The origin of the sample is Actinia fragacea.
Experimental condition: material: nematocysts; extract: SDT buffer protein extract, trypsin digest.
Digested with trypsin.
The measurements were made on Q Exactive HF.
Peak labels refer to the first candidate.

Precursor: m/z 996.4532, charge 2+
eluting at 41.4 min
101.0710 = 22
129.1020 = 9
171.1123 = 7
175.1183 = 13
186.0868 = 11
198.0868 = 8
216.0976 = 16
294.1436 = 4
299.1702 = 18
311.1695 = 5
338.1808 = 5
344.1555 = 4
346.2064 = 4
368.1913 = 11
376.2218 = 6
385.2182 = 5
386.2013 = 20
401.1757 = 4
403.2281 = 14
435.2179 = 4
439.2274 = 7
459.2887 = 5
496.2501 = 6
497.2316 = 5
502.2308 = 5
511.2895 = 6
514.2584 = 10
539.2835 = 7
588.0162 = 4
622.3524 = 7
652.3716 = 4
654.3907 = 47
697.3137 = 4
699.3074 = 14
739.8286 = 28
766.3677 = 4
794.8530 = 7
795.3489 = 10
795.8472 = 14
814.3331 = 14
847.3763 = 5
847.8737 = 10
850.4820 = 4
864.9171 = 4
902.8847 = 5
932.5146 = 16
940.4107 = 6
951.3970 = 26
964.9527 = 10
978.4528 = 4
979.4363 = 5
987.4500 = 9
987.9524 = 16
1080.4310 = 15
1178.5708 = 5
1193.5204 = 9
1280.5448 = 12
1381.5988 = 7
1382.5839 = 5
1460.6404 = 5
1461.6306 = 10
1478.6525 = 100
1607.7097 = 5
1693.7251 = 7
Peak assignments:
101.0710: imm Q
171.1123: b2+
175.1183: y1+
186.0868: internal GQ
198.0868: internal QS-H2O
216.0976: internal QS
299.1702: b3+
338.1808: y2+
344.1555: internal QSQ
368.1913: b4-H2O+
386.2013: b4+
401.1757: internal GQSQ
439.2274: y3+
496.2501: b5-H2O+
497.2316: b5-NH3+
514.2584: b5+
699.3074: y5+
739.8286: y12++
794.8530: y13-H2O++
795.3489: y13-NH3++
795.8472: y13-NH3++ M+1
814.3331: y6+
847.3763: y14++
902.8847: y15-NH3++
951.3970: y7+
987.4500: parent-H2O++
987.9524: parent-NH3++
1080.4310: y8+
1178.5708: b11+
1193.5204: y9+
1280.5448: y10+
1381.5988: y11+
1460.6404: y12-H2O+
1461.6306: y12-NH3+
1478.6525: y12+
1693.7251: y14+
Sequence: LGQSQPTSLEHDMETYR
Estimated probability: 0.90
Chemical formula: C83H130N24O31S
Theoretical neutral mass: 1990.9055 Da
Precursor mass error: -6.8 ppm
Matched intensity: 70%
Bonds covered: 14 of 16
From protein: transketolase (LOC116305455, A0A6P8IW28)
Location: 188-204
Measured neutral mass: 1990.892 Da